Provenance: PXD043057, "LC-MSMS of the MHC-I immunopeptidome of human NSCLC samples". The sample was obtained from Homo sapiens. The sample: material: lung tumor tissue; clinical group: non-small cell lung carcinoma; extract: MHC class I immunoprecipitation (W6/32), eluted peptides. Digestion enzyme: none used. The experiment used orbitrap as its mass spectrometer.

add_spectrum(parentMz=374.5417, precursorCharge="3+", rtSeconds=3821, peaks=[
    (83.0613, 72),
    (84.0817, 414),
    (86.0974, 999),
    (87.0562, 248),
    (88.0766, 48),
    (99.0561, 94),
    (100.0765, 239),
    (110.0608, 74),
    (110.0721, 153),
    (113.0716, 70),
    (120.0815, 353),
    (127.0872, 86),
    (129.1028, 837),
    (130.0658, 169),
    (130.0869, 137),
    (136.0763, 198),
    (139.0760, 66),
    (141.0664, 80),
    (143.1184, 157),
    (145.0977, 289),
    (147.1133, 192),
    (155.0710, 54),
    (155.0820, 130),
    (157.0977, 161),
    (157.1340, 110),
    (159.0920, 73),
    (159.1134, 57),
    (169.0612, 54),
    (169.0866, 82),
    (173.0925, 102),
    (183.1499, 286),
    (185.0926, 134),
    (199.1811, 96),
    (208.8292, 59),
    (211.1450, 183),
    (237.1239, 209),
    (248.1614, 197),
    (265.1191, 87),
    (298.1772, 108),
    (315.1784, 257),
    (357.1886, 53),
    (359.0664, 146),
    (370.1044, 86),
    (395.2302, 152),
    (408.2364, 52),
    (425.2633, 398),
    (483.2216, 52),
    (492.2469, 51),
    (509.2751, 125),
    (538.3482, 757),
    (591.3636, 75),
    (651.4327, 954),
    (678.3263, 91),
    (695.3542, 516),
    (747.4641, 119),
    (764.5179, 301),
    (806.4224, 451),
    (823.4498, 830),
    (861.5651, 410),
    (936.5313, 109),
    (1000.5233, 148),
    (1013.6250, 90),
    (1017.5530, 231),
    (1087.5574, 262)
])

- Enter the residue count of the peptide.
  Its length is 9 residues.

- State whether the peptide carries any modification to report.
  No, there is none to report.

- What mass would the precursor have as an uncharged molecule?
  1120.603 Da, which is the difference m/z − 1.00728 multiplied by 3.

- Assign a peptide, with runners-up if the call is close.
  - NAIKWNFTK - 0.99

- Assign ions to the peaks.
  147.1133 is y1 | 248.1614 is y2 | 395.2302 is y3 | 509.2751 is y4 | 695.3542 is y5 | 823.4498 is y6 | 936.5313 is y7 | 129.1028 is y1-H2O | 130.0869 is y1-NH3 | 492.2469 is y4-NH3 | 678.3263 is y5-NH3 | 806.4224 is y6-NH3 | 169.0612 is b2-NH3 | 87.0562 is a1 | 84.0817 is imm(K-NH3) | 86.0974 is imm(L/I) | 120.0815 is imm(F) | 159.0920 is imm(W)